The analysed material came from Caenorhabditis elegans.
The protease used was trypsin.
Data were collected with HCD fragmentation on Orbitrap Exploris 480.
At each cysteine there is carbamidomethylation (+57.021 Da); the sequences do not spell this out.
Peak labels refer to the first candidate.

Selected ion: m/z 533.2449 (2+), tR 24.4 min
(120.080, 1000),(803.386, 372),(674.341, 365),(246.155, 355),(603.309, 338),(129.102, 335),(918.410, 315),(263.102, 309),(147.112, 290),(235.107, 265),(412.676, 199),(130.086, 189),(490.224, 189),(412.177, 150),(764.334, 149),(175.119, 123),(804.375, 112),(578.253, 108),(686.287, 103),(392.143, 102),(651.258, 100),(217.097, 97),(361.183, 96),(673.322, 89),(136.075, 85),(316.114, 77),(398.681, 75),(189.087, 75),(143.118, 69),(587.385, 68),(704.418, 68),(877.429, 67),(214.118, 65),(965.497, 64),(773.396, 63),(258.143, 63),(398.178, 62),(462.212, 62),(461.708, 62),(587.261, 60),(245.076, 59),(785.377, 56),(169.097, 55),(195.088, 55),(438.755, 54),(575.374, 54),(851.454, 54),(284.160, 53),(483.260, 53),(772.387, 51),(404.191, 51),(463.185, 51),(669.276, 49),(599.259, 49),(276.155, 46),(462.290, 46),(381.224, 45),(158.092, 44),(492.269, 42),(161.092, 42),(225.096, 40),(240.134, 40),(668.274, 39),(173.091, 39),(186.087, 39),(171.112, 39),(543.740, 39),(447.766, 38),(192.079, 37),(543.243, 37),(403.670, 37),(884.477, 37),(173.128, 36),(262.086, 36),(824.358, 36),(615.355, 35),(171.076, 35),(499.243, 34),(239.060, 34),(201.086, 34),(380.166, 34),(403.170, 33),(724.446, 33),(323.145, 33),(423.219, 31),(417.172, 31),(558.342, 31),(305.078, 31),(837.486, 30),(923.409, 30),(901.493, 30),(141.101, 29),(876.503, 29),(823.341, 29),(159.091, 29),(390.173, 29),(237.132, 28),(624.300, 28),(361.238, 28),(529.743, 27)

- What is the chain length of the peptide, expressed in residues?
  The peptide has 9 residues.

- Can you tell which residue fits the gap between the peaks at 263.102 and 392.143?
  A difference of 129.041 is observed; it matches glutamate (E), residue mass 129.043.

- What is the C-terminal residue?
  Arginine, symbol R.

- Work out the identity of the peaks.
  175.119 = y1 +R, 246.155 = y2 +A, 361.183 = y3 +D, 490.224 = y4 +E, 603.309 = y5 +L, 674.341 = y6 +A, 803.386 = y7 +E, 918.410 = y8 +D, 263.102 = b2 +FD, 392.143 = b3 +E, 463.185 = b4 +A, 158.092 = y1-NH3, 785.377 = y7-H2O, 235.107 = a2, 173.091 = EA-CO internal, 201.086 = EA internal, 245.076 = DE internal, 316.114 = DEA internal, 120.080 = immonium F

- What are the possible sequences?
  1) FDEALEDAR (confident)

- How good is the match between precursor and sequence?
  The m/z should be 533.2460 in theory, so the error is -2.1 ppm.

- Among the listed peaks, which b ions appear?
  b2, b3 and b4.

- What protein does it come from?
  GPN-loop GTPase 1 (gop-2, P46577), residues 220 to 228.